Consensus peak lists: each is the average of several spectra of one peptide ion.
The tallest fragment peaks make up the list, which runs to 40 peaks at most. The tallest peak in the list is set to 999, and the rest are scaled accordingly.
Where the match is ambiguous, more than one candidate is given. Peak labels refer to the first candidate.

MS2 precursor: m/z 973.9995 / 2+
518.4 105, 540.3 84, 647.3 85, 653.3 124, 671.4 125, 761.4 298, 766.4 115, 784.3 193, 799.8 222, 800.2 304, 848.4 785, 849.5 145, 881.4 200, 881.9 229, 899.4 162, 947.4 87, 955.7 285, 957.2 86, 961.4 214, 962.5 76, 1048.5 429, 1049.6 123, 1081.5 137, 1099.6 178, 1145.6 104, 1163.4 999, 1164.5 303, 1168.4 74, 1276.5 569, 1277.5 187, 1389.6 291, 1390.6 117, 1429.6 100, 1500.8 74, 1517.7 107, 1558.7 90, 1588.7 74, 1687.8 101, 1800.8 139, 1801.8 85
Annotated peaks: y(4)+ (518.4); b(6)-H2O+ (540.3); y(5)+ (647.3); b(7)-H2O+ (653.3); b(7)+ (671.4); y(6)+ (761.4); b(8)-H2O+ (766.4); b(8)+ (784.3); y(7)+ (848.4); y(7)+ 13C (849.5); b(9)-H2O+ (881.4); b(9)+ (899.4); y(8)+ (961.4); y(8)+ 13C (962.5); y(9)+ (1048.5); y(9)+ 13C (1049.6); b(11)-H2O+ (1081.5); b(11)+ (1099.6); y(10)-H2O+ (1145.6); y(10)+ (1163.4); y(10)+ 13C (1164.5); b(12)-H2O+ (1168.4); y(11)+ (1276.5); y(11)+ 13C (1277.5); y(12)+ (1389.6); y(12)+ 13C (1390.6); b(14)+ (1429.6); y(13)-NH3+ (1500.8); y(13)+ (1517.7); b(15)+ (1558.7); y(14)+ (1588.7); b(16)+ (1687.8); b(17)+ (1800.8); b(17)+ 13C (1801.8)
Best hit: LSSAAQLIDSLSNEEELK 0.99
Modifications: none
Theoretical neutral mass: 1945.9844 Da
From protein: rDNA transcriptional regulator pol5 (pol5, O60094)
Location: 22-39
Protein's organism: Schizosaccharomyces pombe
Order not shown by the fragments: L1-A4

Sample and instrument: Organism of origin: Schizosaccharomyces pombe. Fragmentation used: CID. Expect fragment mass errors of up to 0.5 m/z.